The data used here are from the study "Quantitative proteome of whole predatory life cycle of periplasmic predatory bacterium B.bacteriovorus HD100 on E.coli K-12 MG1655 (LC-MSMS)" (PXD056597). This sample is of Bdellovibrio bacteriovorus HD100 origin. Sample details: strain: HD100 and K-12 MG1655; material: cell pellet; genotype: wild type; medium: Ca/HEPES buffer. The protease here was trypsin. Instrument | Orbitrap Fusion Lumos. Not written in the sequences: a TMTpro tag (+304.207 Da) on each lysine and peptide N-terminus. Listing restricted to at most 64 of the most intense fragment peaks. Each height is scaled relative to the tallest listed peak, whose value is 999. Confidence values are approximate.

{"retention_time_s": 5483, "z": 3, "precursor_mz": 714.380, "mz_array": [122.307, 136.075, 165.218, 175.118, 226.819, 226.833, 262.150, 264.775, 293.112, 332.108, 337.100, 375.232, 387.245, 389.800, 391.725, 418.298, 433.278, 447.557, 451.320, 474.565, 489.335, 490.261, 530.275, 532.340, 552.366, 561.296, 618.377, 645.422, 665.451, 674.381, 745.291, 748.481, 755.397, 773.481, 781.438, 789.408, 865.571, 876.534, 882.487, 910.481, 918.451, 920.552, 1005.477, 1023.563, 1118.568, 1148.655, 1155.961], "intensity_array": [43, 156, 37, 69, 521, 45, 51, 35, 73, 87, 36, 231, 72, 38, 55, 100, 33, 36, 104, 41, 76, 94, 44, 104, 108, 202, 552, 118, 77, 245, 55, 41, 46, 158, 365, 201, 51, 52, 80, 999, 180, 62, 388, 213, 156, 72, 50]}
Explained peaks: y(1)+ at 175.118, y(2)+ at 262.150, y(3)+ at 375.232, y(4)+ at 490.261, y(5)+ at 561.296, y(6)+ at 674.381, y(7)+ at 789.408, y(8)+ at 918.451, y(9)+ at 1005.477, y(10)+ at 1118.568, b(1)+ at 418.298, b(2)+ at 489.335, b(3)+ at 618.377, b(4)+ at 781.438, b(5)+ at 910.481, b(6)+ at 1023.563, a(5)+ at 882.487, int EY at 293.112, int SED at 332.108, imm Y at 136.075
Top hit: LAEYEIISEDIADLSR (99%)
Molecular formula: C88[13C]7H154N20[15N]2O33 | Matched intensity: 68% | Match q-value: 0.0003 | Source protein: Uncharacterized protein (Bd2687, Q6MJT1) | Protein positions: 188-203 | Protein's organism: Bdellovibrio bacteriovorus